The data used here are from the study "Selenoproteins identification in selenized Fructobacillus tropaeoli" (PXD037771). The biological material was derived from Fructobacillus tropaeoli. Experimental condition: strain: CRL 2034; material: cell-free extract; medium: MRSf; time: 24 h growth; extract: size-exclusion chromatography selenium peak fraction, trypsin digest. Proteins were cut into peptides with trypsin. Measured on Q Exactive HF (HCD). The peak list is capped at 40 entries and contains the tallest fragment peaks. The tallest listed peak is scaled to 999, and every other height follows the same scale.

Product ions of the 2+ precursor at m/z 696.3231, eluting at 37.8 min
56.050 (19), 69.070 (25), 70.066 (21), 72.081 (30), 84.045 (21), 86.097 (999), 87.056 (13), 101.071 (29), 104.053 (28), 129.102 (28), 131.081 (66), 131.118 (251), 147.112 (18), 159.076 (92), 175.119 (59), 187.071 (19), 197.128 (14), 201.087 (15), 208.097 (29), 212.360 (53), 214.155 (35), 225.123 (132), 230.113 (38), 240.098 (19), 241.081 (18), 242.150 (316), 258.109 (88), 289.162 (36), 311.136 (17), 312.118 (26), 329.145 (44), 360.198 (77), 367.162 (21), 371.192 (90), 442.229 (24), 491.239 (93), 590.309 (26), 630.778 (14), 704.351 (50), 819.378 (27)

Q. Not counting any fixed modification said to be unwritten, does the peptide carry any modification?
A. No modifications to list.

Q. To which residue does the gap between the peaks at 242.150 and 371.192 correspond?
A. The gap comes to 129.042. The residue that fits is glutamate (E), residue mass 129.043.

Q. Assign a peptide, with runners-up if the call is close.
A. IQEAMDNVMANR
How sure: very high, 99%

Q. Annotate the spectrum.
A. 72.081: V immonium, 84.045: E-H2O immonium, 86.097: L/I immonium, 87.056: N immonium, 101.071: Q immonium, 104.053: M immonium, 175.119: y1, 201.087: int(EA), 214.155: a2, 225.123: b2-NH3, 230.113: int(QE-CO), 240.098: int(QE-H2O), 242.150: b2, 258.109: int(QE), 289.162: y2, 311.136: int(QEA-H2O), 329.145: int(QEA), 360.198: y3, 371.192: b3, 442.229: b4, 491.239: y4, 590.309: y5, 630.778: y11-H2O^2, 704.351: y6, 819.378: y7

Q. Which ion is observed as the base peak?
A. What appears at m/z 86.097 is L/I immonium, namely the immonium ion of leucine or isoleucine.

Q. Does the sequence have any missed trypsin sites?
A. Missed sites: 0.

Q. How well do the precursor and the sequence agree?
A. Calculated m/z: 696.3239; error: -1.2 ppm.

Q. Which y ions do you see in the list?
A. y1, y2, y3, y4, y5, y6 and y7.